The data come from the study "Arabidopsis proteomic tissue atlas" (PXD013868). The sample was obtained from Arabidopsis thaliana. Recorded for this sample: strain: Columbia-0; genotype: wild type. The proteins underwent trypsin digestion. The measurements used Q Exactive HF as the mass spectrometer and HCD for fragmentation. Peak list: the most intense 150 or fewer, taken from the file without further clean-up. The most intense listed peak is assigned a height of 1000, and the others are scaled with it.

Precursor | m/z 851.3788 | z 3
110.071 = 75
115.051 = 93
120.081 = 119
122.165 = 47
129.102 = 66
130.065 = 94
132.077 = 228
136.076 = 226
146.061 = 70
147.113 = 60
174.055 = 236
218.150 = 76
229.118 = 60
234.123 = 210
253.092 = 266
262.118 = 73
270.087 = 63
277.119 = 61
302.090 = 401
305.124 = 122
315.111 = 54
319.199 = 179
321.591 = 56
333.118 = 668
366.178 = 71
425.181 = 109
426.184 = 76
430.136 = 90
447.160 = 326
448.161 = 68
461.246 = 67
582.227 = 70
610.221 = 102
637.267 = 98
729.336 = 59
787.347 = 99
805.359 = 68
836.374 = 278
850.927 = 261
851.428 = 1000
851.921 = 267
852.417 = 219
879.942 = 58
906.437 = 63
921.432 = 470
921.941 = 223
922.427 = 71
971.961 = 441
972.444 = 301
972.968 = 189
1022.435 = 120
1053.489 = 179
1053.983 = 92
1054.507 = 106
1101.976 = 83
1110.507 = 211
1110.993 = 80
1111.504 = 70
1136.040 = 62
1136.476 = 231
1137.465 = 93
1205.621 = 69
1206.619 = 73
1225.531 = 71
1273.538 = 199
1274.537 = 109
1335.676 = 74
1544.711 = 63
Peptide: NW[+31.9898]NYTGLVDAIHNGEGNC[+57.0215]WTAK
How sure: high
Lower-ranked matches: none found
Modified residues: dioxidation on W2 and carbamidomethylation on C18 | Elemental formula: C110H158N32O37S | Error: -1.6 ppm | Matched intensity: 46% | Cleavages seen: 12 of 21 | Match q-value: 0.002 | Neutral mass: 2551.115 Da | Stretches of unproven order: N1-W2, G6-D9, A10-I11, G14-E15, G16-W19
Peak annotations: 333.118 b2+; 921.432 y17++; 971.961 y18++; 447.160 b3+; 836.374 y7+; 1136.476 y10+; 136.076 Y immonium; 921.941 y17++ iso1; 1110.507 y20++; 1273.538 y11+; 319.199 y3+; 1053.489 y19++; 305.124 a2+; 1022.435 y9+; 1274.537 y11+ iso1; 610.221 b4+; 637.267 y11++; 1053.983 y19++ iso1; 430.136 b3-NH3+; 218.150 y2+; 110.071 H immonium; 582.227 a4+; 448.161 int C[+57.0215]WT; 129.102 y1-H2O+; 147.113 y1+; 729.336 y13++; 315.111 b2-H2O+